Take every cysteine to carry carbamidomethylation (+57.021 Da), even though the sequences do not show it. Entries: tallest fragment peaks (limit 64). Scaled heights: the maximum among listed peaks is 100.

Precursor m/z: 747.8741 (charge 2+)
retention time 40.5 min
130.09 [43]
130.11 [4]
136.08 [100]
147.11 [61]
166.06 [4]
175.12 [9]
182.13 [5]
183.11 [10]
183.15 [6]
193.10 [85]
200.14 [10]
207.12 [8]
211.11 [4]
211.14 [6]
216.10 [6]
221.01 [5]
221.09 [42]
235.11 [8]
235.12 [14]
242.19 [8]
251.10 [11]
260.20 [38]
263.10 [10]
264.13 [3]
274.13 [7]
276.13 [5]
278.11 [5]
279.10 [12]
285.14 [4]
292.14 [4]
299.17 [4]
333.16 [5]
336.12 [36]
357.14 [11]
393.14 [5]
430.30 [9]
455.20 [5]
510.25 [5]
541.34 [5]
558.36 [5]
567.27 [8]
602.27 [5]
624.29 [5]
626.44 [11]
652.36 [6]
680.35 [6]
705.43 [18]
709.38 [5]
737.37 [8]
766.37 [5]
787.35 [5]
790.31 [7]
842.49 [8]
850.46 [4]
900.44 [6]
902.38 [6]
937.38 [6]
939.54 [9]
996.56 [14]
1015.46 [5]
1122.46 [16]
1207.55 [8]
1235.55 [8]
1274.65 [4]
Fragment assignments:
147.11,y1 +K
260.20,y2 +L
430.30,y4 +GI
558.36,y5 +Q
705.43,y6 +F
842.49,y7 +H
939.54,y8 +P
996.56,y9 +G
1274.65,y11 +DY
221.09,b2 +GY
336.12,b3 +D
790.31,b7
937.38,b8 +F
1122.46,b10 +QG
1235.55,b11 +I
130.09,y1-NH3
242.19,y2-H2O
541.34,y5-NH3
193.10,a2
1207.55,a11
207.12,internal PH-CO
235.12,internal PH
251.10,internal YD-CO
276.13,internal FQ
279.10,internal YD
285.14,internal HF
292.14,internal GPH
299.17,internal QGI
333.16,internal FQG
455.20,internal YGPH
510.25,internal PHFQ
567.27,internal PHFQG
680.35,internal PHFQGI
136.08,Imm-Y
Best match: GYDYGPHFQGILK
Match confidence: 0.99
Modified residues: none
Chemical formula: C71H99N17O19
Calculated mass: 1493.7303 Da
Matched intensity: 77%
Bond coverage: 11 of 12
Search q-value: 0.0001
Protein match: Fatty acid synthase (FASN, F7DDN1)
Residues: 1080-1092
Taxon: Equus caballus
Residues whose order the peaks leave open: G1-Y2

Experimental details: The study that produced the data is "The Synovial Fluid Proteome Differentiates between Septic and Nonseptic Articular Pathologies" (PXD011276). This one is from Equus caballus. Conditions of this sample: material: synovial fluid; health: healthy; collection: post mortem, abattoir; extract: ProteoMiner low-abundance protein enrichment, on-bead tryptic digest. The proteins were cleaved with trypsin. Analysis was carried out on Q Exactive.